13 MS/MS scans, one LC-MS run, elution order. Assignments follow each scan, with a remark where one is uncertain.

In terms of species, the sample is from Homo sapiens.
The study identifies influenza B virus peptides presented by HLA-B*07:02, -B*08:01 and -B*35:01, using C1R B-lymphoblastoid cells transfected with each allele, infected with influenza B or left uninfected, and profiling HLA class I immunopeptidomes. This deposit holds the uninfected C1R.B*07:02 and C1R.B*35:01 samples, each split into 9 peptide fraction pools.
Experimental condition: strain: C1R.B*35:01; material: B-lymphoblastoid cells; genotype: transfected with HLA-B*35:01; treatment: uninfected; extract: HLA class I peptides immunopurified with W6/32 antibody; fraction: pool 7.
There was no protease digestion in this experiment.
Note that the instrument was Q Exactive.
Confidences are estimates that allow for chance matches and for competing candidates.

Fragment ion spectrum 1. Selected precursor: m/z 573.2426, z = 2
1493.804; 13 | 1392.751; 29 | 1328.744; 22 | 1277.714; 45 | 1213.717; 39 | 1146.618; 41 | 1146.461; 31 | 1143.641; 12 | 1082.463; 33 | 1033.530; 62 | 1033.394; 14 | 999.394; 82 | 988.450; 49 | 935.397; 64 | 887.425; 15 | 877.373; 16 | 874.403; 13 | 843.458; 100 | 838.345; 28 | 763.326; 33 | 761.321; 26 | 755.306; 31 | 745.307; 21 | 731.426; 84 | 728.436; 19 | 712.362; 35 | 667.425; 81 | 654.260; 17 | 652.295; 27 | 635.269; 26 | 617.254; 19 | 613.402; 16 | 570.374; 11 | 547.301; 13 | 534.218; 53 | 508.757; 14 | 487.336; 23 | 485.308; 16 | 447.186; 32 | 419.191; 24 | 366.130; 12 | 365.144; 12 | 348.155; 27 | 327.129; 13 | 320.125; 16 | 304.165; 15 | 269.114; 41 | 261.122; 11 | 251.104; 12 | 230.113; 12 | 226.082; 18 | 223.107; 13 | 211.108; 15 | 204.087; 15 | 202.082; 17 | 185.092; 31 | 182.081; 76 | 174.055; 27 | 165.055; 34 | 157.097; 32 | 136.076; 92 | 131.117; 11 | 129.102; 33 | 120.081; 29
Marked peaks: y1+ +Y (182.081); y2+ +S (269.114); b2+ +SP (185.092); b3+ +Y (348.155); b4+ +A (419.191); b5+ +D (534.218); b6+ +T (635.269); b7+ +Q (763.326); b8+ +N (877.373); y2-H2O+ (251.104); y3-H2O+ (365.144); y3-NH3+ (366.130); b6-H2O+ (617.254); b7-H2O+ (745.307); a2+ (157.097); internal PYAD (447.186); Imm-Y (136.076)
Putative peptide: SPYADTQNSY
Posterior probability: 99%
Molecular formula: C49H68N12O20
Precursor error: +2.9 ppm
Intensity explained: 29%
Bond coverage: 8 of 9

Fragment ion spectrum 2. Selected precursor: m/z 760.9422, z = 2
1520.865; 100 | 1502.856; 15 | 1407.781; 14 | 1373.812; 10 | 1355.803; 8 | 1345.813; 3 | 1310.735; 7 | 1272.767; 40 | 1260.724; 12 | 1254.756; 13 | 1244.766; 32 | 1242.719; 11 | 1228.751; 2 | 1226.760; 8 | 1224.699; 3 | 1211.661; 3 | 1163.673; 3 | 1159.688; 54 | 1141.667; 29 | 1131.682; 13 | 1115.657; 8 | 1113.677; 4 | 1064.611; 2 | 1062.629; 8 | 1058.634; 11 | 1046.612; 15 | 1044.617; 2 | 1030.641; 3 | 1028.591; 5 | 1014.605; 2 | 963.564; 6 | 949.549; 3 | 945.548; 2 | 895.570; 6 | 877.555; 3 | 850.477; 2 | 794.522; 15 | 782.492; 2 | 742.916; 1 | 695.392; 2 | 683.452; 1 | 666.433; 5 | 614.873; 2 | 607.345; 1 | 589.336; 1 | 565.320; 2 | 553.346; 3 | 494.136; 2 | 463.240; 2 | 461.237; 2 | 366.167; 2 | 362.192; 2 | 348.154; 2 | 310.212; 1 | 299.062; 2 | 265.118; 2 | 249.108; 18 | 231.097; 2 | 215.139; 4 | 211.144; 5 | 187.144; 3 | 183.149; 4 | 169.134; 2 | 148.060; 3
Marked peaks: y1+ +E (148.060); y2+ +T (249.108); y3+ +I (362.192); y4+ +T (463.240); y10+ (1211.661); y11+ +V (1310.735); y12+ +P (1407.781); b2+ +LP (211.144); b3+ +V (310.212); b5+ +SR (553.346); b6+ +I (666.433); b7+ +K (794.522); b8+ +T (895.570); b9+ +Y (1058.634); b10+ +T (1159.688); b11+ +I (1272.767); b12+ +T (1373.812); y2-H2O+ (231.097); y12-H2O++ (695.392); b8-H2O+ (877.555); b10-H2O+ (1141.667); b11-H2O+ (1254.756); b12-H2O+ (1355.803); a2+ (183.149); a9+ (1030.641); a10+ (1131.682); a11+ (1244.766); a12+ (1345.813); precursor+ (1520.865); internal TI-CO (187.144); internal TI (215.139); internal TY (265.118); internal TYT-H2O (348.154); internal TYT (366.167)
Putative peptide: LPVSRIKTYTITE
Posterior probability: 99%
Molecular formula: C69H117N17O21
Precursor error: +5.8 ppm
Intensity explained: 77%
Bond coverage: 11 of 12

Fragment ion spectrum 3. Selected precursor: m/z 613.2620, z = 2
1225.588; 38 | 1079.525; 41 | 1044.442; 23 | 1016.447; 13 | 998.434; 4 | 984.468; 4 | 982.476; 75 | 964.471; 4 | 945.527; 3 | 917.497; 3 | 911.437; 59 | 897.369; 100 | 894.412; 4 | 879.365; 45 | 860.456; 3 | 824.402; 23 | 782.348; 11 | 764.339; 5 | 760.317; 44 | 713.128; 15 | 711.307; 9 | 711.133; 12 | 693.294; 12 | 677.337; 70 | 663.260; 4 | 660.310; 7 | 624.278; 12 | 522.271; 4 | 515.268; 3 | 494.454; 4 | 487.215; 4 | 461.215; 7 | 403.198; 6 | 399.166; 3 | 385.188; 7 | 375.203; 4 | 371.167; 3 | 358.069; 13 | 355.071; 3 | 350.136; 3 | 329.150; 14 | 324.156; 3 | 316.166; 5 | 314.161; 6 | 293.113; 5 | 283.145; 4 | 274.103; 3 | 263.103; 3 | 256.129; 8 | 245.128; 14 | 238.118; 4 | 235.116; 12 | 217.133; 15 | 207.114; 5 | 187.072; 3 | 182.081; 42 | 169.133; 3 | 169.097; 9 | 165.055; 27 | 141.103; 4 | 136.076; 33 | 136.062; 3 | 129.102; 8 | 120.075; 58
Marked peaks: y1+ +Y (182.081); y2+ +F (329.150); b2+ +HP (235.116); b4+ +PE (461.215); b5+ +Y (624.278); b6+ +S (711.307); b7+ +A (782.348); b8+ +D (897.369); b9+ +F (1044.442); b3-H2O+ (314.161); b6-H2O+ (693.294); b7-H2O+ (764.339); b8-H2O+ (879.365); a9+ (1016.447); internal SAD (274.103); internal PPE (324.156); internal PPEY (487.215); internal PEYSAD (663.260); Imm-Y (136.076)
Putative peptide: HPPEYSADFY
Posterior probability: 99%
Molecular formula: C58H72N12O18
Precursor error: +0.6 ppm
Intensity explained: 36%
Bond coverage: 7 of 9
Probable second peptide in the scan: FPASFPNRQY, 2+, precursor 613.80. Ions: b2+ (245.128); b3+ (316.166); b4+ (403.198); y5+ (677.337); y6+ (824.402); y7+ (911.437); y8+ (982.476); y9+ (1079.525)

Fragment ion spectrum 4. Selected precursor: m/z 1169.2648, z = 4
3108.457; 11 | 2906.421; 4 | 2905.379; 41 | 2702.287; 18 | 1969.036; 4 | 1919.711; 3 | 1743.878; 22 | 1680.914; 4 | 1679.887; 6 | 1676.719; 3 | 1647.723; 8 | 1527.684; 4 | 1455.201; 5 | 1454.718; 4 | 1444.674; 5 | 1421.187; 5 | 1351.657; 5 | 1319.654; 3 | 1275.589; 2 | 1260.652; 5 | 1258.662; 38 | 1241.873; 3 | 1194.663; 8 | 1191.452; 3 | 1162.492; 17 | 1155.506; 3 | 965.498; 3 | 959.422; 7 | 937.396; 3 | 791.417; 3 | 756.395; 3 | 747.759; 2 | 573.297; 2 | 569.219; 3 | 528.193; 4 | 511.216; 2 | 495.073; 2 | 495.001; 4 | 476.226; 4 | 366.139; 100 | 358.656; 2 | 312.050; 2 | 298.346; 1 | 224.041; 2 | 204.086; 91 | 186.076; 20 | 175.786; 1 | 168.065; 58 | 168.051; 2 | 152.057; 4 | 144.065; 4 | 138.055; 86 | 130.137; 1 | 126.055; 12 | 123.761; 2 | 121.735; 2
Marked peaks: no assignments
Putative peptide: no confident match

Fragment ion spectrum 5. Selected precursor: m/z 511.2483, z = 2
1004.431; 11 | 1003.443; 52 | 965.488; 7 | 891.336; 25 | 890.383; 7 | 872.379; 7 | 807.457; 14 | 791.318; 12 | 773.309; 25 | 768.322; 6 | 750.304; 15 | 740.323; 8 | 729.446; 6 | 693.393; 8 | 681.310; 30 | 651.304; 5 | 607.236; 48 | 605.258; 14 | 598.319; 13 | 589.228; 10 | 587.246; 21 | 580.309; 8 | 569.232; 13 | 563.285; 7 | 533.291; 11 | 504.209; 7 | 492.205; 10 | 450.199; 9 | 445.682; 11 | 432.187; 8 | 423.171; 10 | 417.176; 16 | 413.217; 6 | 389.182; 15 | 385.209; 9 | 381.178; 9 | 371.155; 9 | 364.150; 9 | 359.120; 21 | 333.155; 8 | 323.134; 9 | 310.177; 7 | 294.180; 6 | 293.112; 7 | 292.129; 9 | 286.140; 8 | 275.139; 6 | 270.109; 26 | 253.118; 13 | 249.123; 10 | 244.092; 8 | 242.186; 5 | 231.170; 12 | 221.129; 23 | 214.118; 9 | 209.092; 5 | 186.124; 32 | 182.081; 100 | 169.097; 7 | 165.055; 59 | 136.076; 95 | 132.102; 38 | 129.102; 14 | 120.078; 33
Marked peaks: y1+ +L (132.102); y2+ +V (231.170); b2+ +TF (249.123); b3+ +D (364.150); b4+ +Q (492.205); b5+ +D (607.236); b7+ +PS (791.318); b8+ +V (890.383); b5-H2O+ (589.228); b7-H2O+ (773.309); b8-H2O+ (872.379); a2+ (221.129)
Putative peptide: TFDQDPSVL
Posterior probability: 95%
Molecular formula: C45H68N10O17
Precursor error: +5.5 ppm
Intensity explained: 19%
Bond coverage: 6 of 8

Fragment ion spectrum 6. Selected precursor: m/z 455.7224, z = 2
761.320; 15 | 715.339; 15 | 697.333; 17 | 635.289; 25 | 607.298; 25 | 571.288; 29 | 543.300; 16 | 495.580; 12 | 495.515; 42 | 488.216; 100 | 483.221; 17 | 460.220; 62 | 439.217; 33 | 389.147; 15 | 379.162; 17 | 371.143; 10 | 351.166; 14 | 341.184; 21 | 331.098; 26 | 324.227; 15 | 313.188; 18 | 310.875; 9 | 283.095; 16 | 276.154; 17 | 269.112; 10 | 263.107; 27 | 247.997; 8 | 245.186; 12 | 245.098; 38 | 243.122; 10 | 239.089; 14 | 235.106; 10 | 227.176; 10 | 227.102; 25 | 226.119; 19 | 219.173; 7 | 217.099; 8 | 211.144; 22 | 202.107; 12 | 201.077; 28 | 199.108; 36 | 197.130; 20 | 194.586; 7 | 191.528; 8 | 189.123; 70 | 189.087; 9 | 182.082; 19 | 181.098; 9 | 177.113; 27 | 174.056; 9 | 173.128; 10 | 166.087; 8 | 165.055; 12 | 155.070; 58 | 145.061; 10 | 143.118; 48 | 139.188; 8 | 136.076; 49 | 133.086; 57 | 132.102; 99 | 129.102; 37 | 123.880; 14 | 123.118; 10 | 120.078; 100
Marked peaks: y1+ +L (132.102); y2+ +G (189.123); y3+ +S (276.154); b2+ +M[Oxidation]P (245.098); b4+ +SG (389.147); b5+ +V (488.216); b6+ +F (635.289); b2-CH4SO+ (181.098); b4-H2O+ (371.143); b6-CH4SO+ (571.288); b8-CH4SO+ (715.339); b8-H2O+ (761.320); a2+ (217.099); a5+ (460.220); internal PSGV (341.184); Imm-F (120.078)
Putative peptide: M[Oxidation]PSGVFSGL
Posterior probability: 95%
Molecular formula: C40H63N9O13S
Precursor error: +4.0 ppm
Intensity explained: 40%
Bond coverage: 6 of 8

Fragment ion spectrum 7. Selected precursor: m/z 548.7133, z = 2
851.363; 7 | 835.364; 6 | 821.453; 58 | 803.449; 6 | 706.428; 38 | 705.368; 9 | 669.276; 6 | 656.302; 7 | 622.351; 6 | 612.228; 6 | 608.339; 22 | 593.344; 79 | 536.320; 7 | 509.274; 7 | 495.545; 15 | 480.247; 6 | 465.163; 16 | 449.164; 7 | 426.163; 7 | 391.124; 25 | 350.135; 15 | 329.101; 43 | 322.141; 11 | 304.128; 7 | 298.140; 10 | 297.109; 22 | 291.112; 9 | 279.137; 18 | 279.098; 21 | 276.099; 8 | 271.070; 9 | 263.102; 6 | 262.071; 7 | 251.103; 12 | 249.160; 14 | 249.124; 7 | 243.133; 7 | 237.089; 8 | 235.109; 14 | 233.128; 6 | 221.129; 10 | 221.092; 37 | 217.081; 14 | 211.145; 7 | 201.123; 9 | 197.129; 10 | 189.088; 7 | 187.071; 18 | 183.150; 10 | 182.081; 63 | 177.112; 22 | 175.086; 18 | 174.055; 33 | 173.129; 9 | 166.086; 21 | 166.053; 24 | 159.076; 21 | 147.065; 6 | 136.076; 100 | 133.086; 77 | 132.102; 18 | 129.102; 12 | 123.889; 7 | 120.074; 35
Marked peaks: y1+ +Y (182.081); y2+ +D (297.109); b2+ +DA (187.071); b3+ +Y (350.135); b4+ +D (465.163); b5+ +F (612.228); y2-H2O+ (279.098); a2+ (159.076); a3+ (322.141); internal YDF (426.163); Imm-Y (136.076)
Putative peptide: DAYDFSTDY
Posterior probability: 95%
Molecular formula: C49H61N9O20
Precursor error: +8.0 ppm
Intensity explained: 25%
Bond coverage: 6 of 8

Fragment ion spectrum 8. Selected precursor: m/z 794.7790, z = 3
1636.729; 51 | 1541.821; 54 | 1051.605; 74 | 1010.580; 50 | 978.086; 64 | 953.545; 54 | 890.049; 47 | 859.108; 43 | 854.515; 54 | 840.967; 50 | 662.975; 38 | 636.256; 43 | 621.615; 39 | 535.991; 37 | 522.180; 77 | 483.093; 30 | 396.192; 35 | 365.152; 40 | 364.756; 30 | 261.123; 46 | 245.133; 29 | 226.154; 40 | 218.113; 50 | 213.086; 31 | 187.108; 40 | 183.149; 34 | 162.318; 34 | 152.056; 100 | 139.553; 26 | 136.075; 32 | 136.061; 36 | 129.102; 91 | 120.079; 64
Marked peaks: no assignments
Putative peptide: no reliable match

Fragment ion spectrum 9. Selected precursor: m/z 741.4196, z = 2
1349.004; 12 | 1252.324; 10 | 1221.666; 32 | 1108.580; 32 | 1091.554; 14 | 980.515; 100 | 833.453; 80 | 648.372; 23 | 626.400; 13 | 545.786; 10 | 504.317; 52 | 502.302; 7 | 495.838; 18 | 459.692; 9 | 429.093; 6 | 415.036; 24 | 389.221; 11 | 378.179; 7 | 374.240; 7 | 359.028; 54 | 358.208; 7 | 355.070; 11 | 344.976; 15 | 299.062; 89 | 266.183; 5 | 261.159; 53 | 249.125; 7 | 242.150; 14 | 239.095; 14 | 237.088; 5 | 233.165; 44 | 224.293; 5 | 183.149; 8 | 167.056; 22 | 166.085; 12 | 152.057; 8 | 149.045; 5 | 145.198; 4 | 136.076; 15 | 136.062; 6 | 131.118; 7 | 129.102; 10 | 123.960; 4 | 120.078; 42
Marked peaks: no assignments
Putative peptide: no peptide assigned

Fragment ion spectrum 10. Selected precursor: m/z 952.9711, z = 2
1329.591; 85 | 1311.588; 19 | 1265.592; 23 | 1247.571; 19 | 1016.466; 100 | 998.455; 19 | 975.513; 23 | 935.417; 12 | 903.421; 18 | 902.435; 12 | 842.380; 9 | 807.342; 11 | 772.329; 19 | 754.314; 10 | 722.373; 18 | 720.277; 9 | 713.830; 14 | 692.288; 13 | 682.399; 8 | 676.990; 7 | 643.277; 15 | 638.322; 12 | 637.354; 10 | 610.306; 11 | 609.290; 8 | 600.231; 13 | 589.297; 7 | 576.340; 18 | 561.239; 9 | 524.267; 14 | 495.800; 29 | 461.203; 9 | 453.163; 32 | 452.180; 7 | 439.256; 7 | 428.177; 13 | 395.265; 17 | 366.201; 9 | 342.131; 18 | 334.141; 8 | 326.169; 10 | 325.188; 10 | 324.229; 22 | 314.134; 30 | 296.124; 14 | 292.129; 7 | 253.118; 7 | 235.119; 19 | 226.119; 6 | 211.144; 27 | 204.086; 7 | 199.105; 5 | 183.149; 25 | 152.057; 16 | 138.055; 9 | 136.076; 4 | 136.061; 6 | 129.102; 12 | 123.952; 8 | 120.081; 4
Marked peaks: y2+ +AY (253.118); y3+ +L (366.201); y5+ +PL (576.340); b2+ +HP (235.119); b5+ +FYM[Oxidation] (692.288); b7+ +PL (902.435); b8+ +N (1016.466); b11+ +PTD (1329.591); b12++ +P (713.830); b8-H2O+ (998.455); b11-CH4SO+ (1265.592); b11-H2O+ (1311.588); internal PTD-H2O (296.124); internal PTD (314.134); internal PLL (324.229); internal PLN (325.188); internal DPL (326.169); internal PLLA (395.265); internal NPTD (428.177); internal DPLL (439.256); internal PTDPLL (637.354); Imm-F (120.081); Imm-Y (136.076)
Putative peptide: HPFYM[Oxidation]PLNPTDPLLAY
Posterior probability: 99%
Molecular formula: C91H129N19O24S
Precursor error: +5.1 ppm
Intensity explained: 50%
Bond coverage: 8 of 15

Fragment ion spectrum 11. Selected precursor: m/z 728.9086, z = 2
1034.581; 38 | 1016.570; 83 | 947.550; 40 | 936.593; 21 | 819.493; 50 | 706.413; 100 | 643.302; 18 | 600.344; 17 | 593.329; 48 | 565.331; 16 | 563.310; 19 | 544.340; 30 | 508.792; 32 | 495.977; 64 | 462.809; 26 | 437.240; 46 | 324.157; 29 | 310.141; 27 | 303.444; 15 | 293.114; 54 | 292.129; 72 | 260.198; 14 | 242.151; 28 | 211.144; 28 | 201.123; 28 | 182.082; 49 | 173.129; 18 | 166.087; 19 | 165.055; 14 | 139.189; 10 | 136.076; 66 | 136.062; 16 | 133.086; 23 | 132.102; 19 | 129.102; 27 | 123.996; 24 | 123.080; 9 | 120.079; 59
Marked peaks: y1+ +Y (182.082); y2+ +Q (310.141); b2+ +IP (211.144); b4+ +PE (437.240); b7+ +IGV (706.413); b8+ +L (819.493); b9+ +Q (947.550); b10+ +S (1034.581); y2-H2O+ (292.129); y2-NH3+ (293.114); b10-H2O+ (1016.570); internal SL-CO (173.129); internal SL (201.123); internal LQ (242.151); internal PPE (324.157); internal PPEIGV (593.329); Imm-Y (136.076)
Putative peptide: IPPEIGVLQSLQY
Posterior probability: 99%
Molecular formula: C68H109N15O20
Precursor error: +3.6 ppm
Intensity explained: 62%
Bond coverage: 8 of 12

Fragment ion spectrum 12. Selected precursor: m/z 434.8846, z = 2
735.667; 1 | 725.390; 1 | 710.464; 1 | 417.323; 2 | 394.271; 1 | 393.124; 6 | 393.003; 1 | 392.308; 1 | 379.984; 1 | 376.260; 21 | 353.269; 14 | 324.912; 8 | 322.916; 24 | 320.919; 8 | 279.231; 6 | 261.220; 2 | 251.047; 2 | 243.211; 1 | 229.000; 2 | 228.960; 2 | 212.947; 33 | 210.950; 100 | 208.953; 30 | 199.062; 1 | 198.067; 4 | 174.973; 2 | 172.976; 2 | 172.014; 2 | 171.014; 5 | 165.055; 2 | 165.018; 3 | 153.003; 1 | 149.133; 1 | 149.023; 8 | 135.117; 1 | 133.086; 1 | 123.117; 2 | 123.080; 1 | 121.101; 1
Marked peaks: no assignments
Putative peptide: unassigned

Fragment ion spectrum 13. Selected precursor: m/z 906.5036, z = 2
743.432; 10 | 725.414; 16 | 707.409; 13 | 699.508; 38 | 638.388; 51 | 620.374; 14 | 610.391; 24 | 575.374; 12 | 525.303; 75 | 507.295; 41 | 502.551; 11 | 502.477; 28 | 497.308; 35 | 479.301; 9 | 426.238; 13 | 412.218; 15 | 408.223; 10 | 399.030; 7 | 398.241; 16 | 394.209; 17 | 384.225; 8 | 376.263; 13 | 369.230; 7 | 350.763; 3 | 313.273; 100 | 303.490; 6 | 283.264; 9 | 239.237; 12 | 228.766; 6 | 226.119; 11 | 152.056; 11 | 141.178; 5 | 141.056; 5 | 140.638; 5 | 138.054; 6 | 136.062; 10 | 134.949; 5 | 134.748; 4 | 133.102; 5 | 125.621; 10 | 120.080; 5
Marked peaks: no assignments
Putative peptide: unassigned